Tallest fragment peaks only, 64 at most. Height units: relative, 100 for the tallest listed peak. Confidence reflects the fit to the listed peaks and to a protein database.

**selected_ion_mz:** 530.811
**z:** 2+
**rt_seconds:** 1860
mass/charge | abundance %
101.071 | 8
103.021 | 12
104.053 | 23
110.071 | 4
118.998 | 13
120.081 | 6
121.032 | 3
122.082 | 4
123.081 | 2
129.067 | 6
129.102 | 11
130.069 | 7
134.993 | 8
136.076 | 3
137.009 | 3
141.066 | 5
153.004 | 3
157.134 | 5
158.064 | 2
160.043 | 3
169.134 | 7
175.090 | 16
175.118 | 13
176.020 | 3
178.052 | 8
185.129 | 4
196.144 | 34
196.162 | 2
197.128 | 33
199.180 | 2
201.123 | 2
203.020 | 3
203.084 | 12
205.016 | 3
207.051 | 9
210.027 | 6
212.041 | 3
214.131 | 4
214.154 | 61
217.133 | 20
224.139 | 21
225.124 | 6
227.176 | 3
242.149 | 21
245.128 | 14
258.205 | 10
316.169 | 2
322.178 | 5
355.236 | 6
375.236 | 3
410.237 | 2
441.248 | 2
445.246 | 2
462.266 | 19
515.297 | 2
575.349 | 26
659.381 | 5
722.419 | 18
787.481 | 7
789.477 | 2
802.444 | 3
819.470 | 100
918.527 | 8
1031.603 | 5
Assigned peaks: 175.118 y1+ +R, 375.236 y3+ +SL, 462.266 y4+ +S, 575.349 y5+ +L, 722.419 y6+ +F, 819.470 y7+ +P, 410.237 y7++, 242.149 b2+ +QL, 802.444 y7-NH3+, 224.139 b2-H2O+, 225.124 b2-NH3+, 322.178 b3-NH3+, 101.071 a1+, 214.154 a2+, 201.123 int. LS, 217.133 int. PF-CO, 245.128 int. PF, 445.246 int. PFLS, 120.081 immonium F
Peptide candidates: {"QLPFLSSLR": "near certain"}
Modifications: none | Chemical formula: C49H81N13O13 | Calculated mass: 1059.6077 Da | Explained intensity: 53% | Bonds covered: 6 of 8 | Species: Mus musculus | Order not fixed by the main ion series: Q1-L2, S7-L8

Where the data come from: The analysed material came from Mus musculus. The study asks what the late chromatoid body does in elongating mouse spermatids, by identifying proteins that interact with its marker kinase TSSK2. TSSK2 complexes were immunoprecipitated from adult mouse testis lysate in two replicates and compared with a control mouse IgG immunoprecipitation by LC-MS/MS. The sample: strain: C57BL/6; material: testis lysate; treatment: anti-TSSK2 immunoprecipitation; extract: co-immunoprecipitation on Protein G beads. The proteins were cleaved with trypsin. Fragmentation was carried out by HCD, with Q Exactive HF as the instrument.